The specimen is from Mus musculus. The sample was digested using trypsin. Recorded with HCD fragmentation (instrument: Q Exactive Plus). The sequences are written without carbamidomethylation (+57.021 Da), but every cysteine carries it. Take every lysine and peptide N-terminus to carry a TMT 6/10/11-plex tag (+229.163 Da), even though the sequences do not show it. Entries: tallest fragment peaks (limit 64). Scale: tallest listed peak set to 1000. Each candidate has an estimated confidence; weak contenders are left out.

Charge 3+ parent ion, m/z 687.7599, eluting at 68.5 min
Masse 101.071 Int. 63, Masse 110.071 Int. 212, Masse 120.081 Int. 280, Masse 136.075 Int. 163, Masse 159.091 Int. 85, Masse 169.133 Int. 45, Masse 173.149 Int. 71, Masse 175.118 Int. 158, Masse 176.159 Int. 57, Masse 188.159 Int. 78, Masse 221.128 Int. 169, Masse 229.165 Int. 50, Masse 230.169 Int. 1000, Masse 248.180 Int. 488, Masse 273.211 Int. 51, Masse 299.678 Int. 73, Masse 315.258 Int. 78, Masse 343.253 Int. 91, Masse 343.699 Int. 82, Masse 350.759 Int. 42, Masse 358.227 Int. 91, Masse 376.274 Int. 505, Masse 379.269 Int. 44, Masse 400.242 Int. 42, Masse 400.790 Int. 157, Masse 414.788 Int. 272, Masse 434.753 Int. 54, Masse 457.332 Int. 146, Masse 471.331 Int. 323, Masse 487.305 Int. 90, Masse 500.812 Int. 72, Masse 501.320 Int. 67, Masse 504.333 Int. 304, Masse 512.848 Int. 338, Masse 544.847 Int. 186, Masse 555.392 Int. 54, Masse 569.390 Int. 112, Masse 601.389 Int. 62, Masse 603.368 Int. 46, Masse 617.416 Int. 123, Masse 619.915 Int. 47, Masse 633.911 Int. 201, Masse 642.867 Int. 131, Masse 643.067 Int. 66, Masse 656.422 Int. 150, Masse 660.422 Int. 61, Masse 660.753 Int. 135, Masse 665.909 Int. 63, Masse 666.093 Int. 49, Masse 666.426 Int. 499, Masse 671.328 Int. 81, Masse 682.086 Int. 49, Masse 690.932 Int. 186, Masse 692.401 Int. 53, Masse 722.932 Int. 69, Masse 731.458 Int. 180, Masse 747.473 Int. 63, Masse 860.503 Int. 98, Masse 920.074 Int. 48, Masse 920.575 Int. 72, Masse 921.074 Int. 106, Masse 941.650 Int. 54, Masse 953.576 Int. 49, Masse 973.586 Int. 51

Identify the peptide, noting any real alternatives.
LKGALM[+15.9949]LENLQK 0.99

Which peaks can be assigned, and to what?
imm(Q) = 101.07 | tag ion = 230.17 | a1 = 315.26 | b1 = 343.25 | b2^2 = 350.76 | y1 = 376.27 | b3^2 = 379.27 | b4^2 = 414.79 | b5^2 = 471.33 | y2 = 504.33 | b6^2 = 544.85 | b7^2 = 601.39 | y3 = 617.42 | b8^2 = 665.91 | p-64^3 = 666.43 | p-17^3 = 682.09 | b9^2 = 722.93 | y4 = 731.46 | y5 = 860.50 | b5 = 941.65 | y6 = 973.59